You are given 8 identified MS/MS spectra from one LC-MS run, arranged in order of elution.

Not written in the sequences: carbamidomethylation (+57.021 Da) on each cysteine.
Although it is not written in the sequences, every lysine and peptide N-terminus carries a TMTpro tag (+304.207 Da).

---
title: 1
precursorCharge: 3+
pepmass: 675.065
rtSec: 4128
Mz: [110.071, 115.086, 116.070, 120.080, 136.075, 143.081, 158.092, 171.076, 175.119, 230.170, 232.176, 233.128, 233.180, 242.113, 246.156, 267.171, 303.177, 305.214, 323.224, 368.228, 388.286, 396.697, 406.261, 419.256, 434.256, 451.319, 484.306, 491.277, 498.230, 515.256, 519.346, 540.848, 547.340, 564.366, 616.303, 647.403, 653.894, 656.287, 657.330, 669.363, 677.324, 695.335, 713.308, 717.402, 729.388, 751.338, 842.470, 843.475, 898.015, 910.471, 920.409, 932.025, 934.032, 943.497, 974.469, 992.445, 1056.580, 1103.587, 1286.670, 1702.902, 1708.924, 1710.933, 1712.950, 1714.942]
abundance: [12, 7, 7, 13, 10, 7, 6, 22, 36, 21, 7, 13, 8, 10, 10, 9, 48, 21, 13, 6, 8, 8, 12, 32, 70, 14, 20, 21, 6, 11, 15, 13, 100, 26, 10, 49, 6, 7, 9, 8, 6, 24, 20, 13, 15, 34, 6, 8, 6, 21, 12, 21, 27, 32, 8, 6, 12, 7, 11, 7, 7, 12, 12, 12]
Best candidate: KTEIPEQFGPIR
How sure: 90%
Modified residues: only the fixed ones
Monoisotopic mass: 2022.1759 Da
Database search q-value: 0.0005
Neutral mass: 2022.173 Da
Order not shown by the fragments: T2-E3, P5-E6, Q7-I11
Annotated peaks: 120.080 -> imm F; 158.092 -> y1-NH3; 175.119 -> y1; 305.214 -> cleaved tag; 368.228 -> y3-NH3; 484.306 -> b3++; 540.848 -> b4++; 653.894 -> b6++; 717.402 -> y6; 943.497 -> y8; 1056.580 -> y9; 1286.670 -> y11

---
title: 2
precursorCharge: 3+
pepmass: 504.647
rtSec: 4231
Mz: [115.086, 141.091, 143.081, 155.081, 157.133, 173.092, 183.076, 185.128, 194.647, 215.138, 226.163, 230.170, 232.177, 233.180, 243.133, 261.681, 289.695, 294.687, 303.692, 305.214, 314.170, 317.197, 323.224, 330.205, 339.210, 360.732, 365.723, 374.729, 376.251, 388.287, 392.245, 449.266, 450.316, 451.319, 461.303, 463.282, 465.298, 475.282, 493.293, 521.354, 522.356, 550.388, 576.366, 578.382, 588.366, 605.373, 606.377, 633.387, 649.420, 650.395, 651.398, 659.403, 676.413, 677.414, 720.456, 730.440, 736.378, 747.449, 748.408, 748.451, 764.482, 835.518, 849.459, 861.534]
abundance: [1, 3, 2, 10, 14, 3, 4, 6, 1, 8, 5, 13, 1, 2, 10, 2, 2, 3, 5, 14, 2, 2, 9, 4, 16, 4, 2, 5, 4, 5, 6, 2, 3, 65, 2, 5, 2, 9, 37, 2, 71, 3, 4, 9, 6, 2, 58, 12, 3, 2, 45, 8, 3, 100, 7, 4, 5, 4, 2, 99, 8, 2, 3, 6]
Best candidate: STIAALEAK
How sure: 99%
Modified residues: only the fixed ones
Monoisotopic mass: 1510.9216 Da
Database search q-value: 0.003
Neutral mass: 1510.919 Da
Order not shown by the fragments: none
Annotated peaks: 115.086 -> AA-CO internal; 143.081 -> AA internal; 157.133 -> IA-CO internal; 185.128 -> IA internal; 215.138 -> TI internal; 226.163 -> y1++; 243.133 -> LE internal; 261.681 -> y2++; 305.214 -> cleaved tag; 314.170 -> ALE internal; 317.197 -> y3-H2O++; 392.245 -> b1; 451.319 -> y1; 465.298 -> a2; 475.282 -> b2-H2O; 493.293 -> b2; 522.356 -> y2; 578.382 -> a3; 588.366 -> b3-H2O; 606.377 -> b3; 633.387 -> y3-H2O; 649.420 -> a4; 651.398 -> y3; 659.403 -> b4-H2O; 677.414 -> b4; 720.456 -> a5; 730.440 -> b5-H2O; 747.449 -> y4-NH3; 748.451 -> b5; 764.482 -> y4; 835.518 -> y5; 861.534 -> b6

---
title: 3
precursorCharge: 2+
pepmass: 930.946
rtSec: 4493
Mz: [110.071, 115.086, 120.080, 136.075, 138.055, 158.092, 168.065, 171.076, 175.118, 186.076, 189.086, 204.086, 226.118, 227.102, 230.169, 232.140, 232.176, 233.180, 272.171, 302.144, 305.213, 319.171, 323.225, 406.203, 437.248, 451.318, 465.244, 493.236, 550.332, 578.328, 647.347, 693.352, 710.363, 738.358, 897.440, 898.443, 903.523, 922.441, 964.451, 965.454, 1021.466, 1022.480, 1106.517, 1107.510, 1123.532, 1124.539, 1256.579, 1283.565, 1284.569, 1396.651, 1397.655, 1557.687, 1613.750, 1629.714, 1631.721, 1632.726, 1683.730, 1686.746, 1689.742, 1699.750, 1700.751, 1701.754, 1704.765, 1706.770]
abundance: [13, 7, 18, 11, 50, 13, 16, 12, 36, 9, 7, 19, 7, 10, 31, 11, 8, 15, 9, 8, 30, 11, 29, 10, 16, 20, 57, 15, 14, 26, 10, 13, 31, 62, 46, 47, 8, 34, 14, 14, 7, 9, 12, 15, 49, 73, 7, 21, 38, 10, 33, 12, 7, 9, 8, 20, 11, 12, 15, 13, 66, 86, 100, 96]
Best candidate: CLCPEGFSLSSSGR
How sure: 99%
Modified residues: only the fixed ones
Monoisotopic mass: 1859.8831 Da
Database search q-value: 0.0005
Neutral mass: 1859.877 Da
Order not shown by the fragments: P4-E5, S8-L9
Annotated peaks: 120.080 -> imm F; 158.092 -> y1-NH3; 175.118 -> y1; 232.140 -> y2; 302.144 -> y3-NH3; 305.213 -> cleaved tag; 319.171 -> y3; 406.203 -> y4; 437.248 -> a1; 465.244 -> b1; 493.236 -> y5; 550.332 -> a2; 578.328 -> b2; 693.352 -> y7; 710.363 -> a3; 738.358 -> b3; 897.440 -> y9; 898.443 -> y9 isotope; 922.441 -> precursor-NH3++; 964.451 -> b5; 965.454 -> b5 isotope; 1021.466 -> b6; 1106.517 -> y11-NH3; 1107.510 -> y11-NH3 isotope; 1123.532 -> y11; 1283.565 -> y12; 1396.651 -> y13

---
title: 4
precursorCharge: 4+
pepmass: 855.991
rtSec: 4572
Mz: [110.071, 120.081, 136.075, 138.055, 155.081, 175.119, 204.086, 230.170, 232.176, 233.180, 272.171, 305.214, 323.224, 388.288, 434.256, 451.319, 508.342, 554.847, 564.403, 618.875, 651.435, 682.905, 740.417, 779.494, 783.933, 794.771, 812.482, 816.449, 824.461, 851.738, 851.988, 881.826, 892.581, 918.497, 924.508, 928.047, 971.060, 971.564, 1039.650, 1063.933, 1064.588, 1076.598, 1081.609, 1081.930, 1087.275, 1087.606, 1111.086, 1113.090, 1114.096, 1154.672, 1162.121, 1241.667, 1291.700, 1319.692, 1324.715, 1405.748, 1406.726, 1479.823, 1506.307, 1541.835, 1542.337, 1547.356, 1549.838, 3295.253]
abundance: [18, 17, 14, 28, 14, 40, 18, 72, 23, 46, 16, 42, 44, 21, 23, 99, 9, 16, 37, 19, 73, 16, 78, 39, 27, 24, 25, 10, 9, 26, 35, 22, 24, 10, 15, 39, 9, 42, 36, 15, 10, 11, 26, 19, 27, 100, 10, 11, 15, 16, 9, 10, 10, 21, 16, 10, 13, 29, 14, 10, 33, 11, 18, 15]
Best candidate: ELKEQQDSPGNKDFLQSLK
How sure: 99%
Modified residues: only the fixed ones
Monoisotopic mass: 3419.9407 Da
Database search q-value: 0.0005
Neutral mass: 3419.935 Da
Order not shown by the fragments: L2-E4, P9-K12
Annotated peaks: 120.081 -> imm F; 155.081 -> PG internal; 305.214 -> cleaved tag; 434.256 -> b1; 451.319 -> y1; 554.847 -> b4++; 564.403 -> y2; 618.875 -> b5++; 651.435 -> y3; 682.905 -> b6++; 740.417 -> b7++; 779.494 -> y4; 783.933 -> b8++; 794.771 -> b13+++; 816.449 -> PGNKD internal; 851.738 -> precursor-NH3++++; 851.988 -> precursor-NH3++++ isotope; 892.581 -> y5; 928.047 -> y11++; 971.564 -> y12++; 1039.650 -> y6; 1154.672 -> y7; 1479.823 -> b7; 1549.838 -> b8-NH3

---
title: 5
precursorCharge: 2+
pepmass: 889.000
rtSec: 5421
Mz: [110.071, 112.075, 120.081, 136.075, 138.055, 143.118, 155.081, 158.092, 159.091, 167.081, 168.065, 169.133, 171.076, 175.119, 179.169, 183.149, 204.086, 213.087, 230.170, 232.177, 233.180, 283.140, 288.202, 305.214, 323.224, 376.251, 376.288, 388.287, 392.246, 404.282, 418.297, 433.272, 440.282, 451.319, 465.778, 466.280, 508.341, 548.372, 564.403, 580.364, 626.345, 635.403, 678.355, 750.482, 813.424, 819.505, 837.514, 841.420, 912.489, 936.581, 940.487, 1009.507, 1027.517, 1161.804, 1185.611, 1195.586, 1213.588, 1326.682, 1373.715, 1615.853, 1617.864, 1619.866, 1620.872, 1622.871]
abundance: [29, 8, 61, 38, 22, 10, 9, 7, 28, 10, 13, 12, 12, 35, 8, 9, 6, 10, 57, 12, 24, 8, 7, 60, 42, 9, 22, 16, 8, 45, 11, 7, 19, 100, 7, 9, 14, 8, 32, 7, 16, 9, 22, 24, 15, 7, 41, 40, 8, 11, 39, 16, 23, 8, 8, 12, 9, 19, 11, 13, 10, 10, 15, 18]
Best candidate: VCNYVSWIK
How sure: 99%
Modified residues: only the fixed ones
Monoisotopic mass: 1775.9890 Da
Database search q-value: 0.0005
Neutral mass: 1775.985 Da
Order not shown by the fragments: C2-N3
Annotated peaks: 136.075 -> imm Y; 159.091 -> imm W; 305.214 -> cleaved tag; 376.288 -> a1; 404.282 -> b1; 451.319 -> y1; 564.403 -> y2; 678.355 -> b3; 750.482 -> y3; 813.424 -> a4; 819.505 -> y4-H2O; 837.514 -> y4; 841.420 -> b4; 912.489 -> a5; 936.581 -> y5; 940.487 -> b5; 1009.507 -> b6-H2O; 1027.517 -> b6; 1195.586 -> b7-H2O; 1213.588 -> b7; 1326.682 -> b8; 1373.715 -> y8

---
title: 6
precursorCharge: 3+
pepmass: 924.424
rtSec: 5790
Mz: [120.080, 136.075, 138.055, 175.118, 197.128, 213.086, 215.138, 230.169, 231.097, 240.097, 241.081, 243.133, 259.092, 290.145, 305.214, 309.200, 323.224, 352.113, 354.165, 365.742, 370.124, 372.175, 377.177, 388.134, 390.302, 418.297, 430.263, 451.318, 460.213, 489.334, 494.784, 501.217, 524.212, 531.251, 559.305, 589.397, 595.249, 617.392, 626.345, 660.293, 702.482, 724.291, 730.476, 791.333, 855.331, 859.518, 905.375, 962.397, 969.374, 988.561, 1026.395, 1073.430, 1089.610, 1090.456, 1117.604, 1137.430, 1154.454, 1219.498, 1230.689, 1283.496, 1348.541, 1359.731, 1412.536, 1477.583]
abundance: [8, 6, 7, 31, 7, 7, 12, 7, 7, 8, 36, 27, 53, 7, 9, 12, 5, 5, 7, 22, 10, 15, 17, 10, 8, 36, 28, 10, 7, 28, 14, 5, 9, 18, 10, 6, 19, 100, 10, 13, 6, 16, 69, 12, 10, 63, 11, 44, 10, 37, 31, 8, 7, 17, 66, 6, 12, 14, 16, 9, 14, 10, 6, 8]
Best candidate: IAQLEEELEEEQGNMEAM(ox)SDR
How sure: 99%
Modified residues: oxidation on M18
Monoisotopic mass: 2770.2598 Da
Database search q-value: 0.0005
Neutral mass: 2770.250 Da
Order not shown by the fragments: none
Annotated peaks: 175.118 -> y1; 215.138 -> LE-CO internal; 231.097 -> EE-CO internal; 241.081 -> EE-H2O internal; 243.133 -> LE internal; 259.092 -> EE internal; 290.145 -> y2; 305.214 -> cleaved tag; 354.165 -> LEE-H2O internal; 370.124 -> EEE-H2O internal; 372.175 -> LEE internal; 377.177 -> y3; 388.134 -> EEE internal; 390.302 -> a1; 418.297 -> b1; 460.213 -> y4-CH4SO; 489.334 -> b2; 501.217 -> LEEE internal; 524.212 -> y4; 531.251 -> y5-CH4SO; 589.397 -> a3; 595.249 -> y5; 617.392 -> b3; 660.293 -> y6-CH4SO; 702.482 -> a4; 724.291 -> y6; 730.476 -> b4; 791.333 -> y7-CH4SO; 855.331 -> y7; 859.518 -> b5; 905.375 -> y8-CH4SO; 962.397 -> y9-CH4SO; 969.374 -> y8; 988.561 -> b6; 1026.395 -> y9; 1089.610 -> a7; 1090.456 -> y10-CH4SO; 1117.604 -> b7; 1137.430 -> y10-NH3; 1154.454 -> y10; 1219.498 -> y11-CH4SO; 1230.689 -> b8; 1283.496 -> y11; 1348.541 -> y12-CH4SO; 1359.731 -> b9; 1412.536 -> y12; 1477.583 -> y13-CH4SO

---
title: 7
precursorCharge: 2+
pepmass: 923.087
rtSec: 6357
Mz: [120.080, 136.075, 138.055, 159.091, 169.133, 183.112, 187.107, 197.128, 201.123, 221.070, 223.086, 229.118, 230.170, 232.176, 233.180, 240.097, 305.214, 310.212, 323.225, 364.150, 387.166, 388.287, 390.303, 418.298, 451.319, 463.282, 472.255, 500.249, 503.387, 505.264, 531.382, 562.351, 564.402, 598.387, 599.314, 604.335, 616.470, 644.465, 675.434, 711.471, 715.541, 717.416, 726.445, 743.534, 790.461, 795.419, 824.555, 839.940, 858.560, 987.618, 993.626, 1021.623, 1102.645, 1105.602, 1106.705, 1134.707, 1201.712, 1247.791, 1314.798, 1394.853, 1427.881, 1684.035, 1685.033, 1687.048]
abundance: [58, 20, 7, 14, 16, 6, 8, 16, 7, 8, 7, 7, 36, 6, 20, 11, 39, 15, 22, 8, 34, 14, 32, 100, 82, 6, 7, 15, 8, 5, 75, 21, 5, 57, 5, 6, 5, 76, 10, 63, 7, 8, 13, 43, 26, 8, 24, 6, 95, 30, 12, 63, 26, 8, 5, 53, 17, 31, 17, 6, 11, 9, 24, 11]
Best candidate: LILVDYILFK
How sure: 99%
Modified residues: only the fixed ones
Monoisotopic mass: 1844.1672 Da
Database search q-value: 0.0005
Neutral mass: 1844.159 Da
Order not shown by the fragments: none
Annotated peaks: 120.080 -> imm F; 136.075 -> imm Y; 305.214 -> cleaved tag; 390.303 -> a1; 418.298 -> b1; 451.319 -> y1; 503.387 -> a2; 505.264 -> DYIL internal; 531.382 -> b2; 598.387 -> y2; 616.470 -> a3; 644.465 -> b3; 711.471 -> y3; 715.541 -> a4; 743.534 -> b4; 824.555 -> y4; 858.560 -> b5; 987.618 -> y5; 993.626 -> a6; 1021.623 -> b6; 1102.645 -> y6; 1106.705 -> a7; 1134.707 -> b7; 1201.712 -> y7; 1247.791 -> b8; 1314.798 -> y8; 1394.853 -> b9; 1427.881 -> y9

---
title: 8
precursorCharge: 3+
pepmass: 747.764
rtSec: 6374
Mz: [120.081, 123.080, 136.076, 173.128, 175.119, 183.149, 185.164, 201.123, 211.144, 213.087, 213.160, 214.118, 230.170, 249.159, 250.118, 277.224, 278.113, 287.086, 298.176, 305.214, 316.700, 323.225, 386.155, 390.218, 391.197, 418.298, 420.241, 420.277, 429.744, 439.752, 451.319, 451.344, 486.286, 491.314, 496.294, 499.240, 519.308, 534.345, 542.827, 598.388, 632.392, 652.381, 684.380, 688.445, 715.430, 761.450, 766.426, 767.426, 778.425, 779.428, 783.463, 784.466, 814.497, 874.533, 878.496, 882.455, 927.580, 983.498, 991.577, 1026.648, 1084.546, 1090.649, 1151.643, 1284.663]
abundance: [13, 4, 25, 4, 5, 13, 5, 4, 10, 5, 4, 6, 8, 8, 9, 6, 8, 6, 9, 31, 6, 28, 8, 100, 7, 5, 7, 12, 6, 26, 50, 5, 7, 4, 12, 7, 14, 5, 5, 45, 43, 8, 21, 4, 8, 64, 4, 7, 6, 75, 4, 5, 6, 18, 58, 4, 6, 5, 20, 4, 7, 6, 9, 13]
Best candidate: DVLM(ox)VLVNYIYFK
How sure: 99%
Modified residues: oxidation on M4
Monoisotopic mass: 2240.2776 Da
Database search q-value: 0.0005
Neutral mass: 2240.270 Da
Order not shown by the fragments: N8-Y9
Annotated peaks: 120.081 -> imm F; 136.076 -> imm Y; 185.164 -> VL-CO internal; 213.160 -> VL internal; 214.118 -> VN internal; 250.118 -> NY-CO internal; 278.113 -> NY internal; 305.214 -> cleaved tag; 391.197 -> NYI internal; 420.241 -> b1; 451.319 -> y1; 491.314 -> a2; 519.308 -> b2; 598.388 -> y2; 632.392 -> b3; 715.430 -> b4-CH4SO; 761.450 -> y3; 779.428 -> b4; 814.497 -> b5-CH4SO; 874.533 -> y4; 878.496 -> b5; 927.580 -> b6-CH4SO; 991.577 -> b6; 1026.648 -> b7-CH4SO; 1090.649 -> b7; 1151.643 -> y6

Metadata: Source organism: Homo sapiens. Proteolysis: trypsin. The instrument in this experiment was Orbitrap Exploris 480; ions were fragmented by HCD.